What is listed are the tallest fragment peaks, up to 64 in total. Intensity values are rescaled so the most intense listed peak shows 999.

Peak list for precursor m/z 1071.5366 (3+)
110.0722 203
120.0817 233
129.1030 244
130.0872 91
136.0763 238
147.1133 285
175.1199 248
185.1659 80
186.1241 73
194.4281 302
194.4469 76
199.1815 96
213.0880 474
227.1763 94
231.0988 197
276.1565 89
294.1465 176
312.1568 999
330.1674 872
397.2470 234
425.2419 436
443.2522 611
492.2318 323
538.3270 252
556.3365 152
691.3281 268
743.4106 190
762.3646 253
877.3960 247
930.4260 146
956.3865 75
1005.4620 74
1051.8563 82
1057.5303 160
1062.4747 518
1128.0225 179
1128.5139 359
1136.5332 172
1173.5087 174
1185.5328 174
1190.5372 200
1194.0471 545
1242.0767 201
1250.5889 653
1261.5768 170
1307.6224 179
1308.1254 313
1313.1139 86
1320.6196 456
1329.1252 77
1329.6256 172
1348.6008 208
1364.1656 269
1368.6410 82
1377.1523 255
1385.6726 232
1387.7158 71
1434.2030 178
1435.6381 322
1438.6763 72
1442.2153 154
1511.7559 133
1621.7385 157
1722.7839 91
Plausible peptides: {"ETVILR[Deamidated]LDQGNLHTSVSSAQGQDAAQSEEK": "99%"}
PTMs: citrullination on R6
Molecular formula: C132H218N40O53
Matched intensity: 75%
From protein: Cornulin (CRNN, Q9UBG3)
Protein's organism: Homo sapiens
Neutral mass: 3211.588 Da
Stretches of unproven order: E1-T2, Q9-L12, S15-V16, A25-Q26, S27-E28
Ions assigned: 110.0722 imm H; 129.1030 y1-H2O+; 130.0872 y1-NH3+; 147.1133 y1+; 199.1815 IL-CO internal; 213.0880 b2-H2O+; 227.1763 IL internal; 231.0988 b2+; 276.1565 y2+; 312.1568 b3-H2O+; 330.1674 b3+; 425.2419 b4-H2O+; 443.2522 b4+; 492.2318 y4+; 538.3270 b5-H2O+; 556.3365 b5+; 691.3281 y6+; 762.3646 y7+; 877.3960 y8+; 930.4260 y18++; 1005.4620 y9+; 1062.4747 y10+; 1128.0225 y22-NH3++; 1136.5332 y22++; 1173.5087 y11-NH3+; 1185.5328 y23-NH3++; 1190.5372 y11+; 1194.0471 y23++; 1242.0767 y24-NH3++; 1250.5889 y24++; 1261.5768 y12+; 1320.6196 y25-NH3++; 1329.1252 y25++; 1329.6256 y25++ 13C; 1348.6008 y13+; 1377.1523 y26-NH3++; 1385.6726 y26++; 1435.6381 y14+; 1442.2153 y27++; 1621.7385 y16+; 1722.7839 y17+

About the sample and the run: Derived from Homo sapiens. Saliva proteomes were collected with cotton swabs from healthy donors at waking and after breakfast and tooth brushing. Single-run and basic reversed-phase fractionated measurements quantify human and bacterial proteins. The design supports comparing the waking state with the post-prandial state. Conditions of this sample: material: saliva; clinical group: healthy; fraction: 7. The sample was digested using trypsin. The experiment used HCD for fragmentation.